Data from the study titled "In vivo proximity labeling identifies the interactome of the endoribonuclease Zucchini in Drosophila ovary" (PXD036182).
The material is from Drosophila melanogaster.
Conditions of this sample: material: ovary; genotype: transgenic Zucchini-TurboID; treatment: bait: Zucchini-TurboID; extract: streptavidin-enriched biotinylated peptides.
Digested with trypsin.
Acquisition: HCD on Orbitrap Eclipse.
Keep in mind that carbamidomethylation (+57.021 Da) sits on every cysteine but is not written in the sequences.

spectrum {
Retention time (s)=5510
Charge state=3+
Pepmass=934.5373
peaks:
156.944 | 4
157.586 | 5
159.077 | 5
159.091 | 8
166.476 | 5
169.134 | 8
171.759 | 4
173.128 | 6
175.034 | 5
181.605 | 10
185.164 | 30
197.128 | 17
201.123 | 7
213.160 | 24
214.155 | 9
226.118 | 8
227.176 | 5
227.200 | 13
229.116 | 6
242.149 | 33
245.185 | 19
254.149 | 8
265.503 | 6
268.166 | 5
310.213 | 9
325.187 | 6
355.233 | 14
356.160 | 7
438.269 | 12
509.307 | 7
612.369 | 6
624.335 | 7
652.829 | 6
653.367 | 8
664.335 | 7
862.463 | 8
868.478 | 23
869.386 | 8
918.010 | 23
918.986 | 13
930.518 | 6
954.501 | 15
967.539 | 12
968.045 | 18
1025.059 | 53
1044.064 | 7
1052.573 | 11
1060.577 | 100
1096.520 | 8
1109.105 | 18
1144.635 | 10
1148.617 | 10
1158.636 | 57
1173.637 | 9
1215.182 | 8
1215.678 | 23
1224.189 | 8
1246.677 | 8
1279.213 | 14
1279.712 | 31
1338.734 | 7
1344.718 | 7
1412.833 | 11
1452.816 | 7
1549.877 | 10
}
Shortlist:
1) VLASLSTGVIARIMHGEVVDAPVLQIL	high
Formula: C126H217N33O36S; Calculated mass: 2800.5885 Da; Share of listed intensity explained: 69%; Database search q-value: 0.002; Order not shown by the fragments: V1-L2, A3-M14, G16-E17
Explained peaks: 159.077: internal-AS, 169.134: internal-PV-CO, 173.128: internal-SL-CO, 185.164: a2, 197.128: internal-PV, 201.123: internal-SL, 213.160: b2, 214.155: internal-LQ-CO, 227.176: y2-H2O, 229.116: internal-EV, 242.149: internal-LQ, 245.185: y2, 268.166: internal-APV, 310.213: internal-PVL, 355.233: y3-H2O, 438.269: internal-PVLQ, 868.478: b17²⁺, 918.010: b18²⁺, 967.539: b19²⁺, 968.045: b19²⁺ M+1, 1025.059: b20²⁺, 1060.577: b21²⁺, 1109.105: b22²⁺, 1158.636: b23²⁺, 1215.182: b24²⁺, 1215.678: b24²⁺ M+1, 1279.213: b25²⁺, 1279.712: b25²⁺ M+1, 1412.833: b14, 1549.877: b15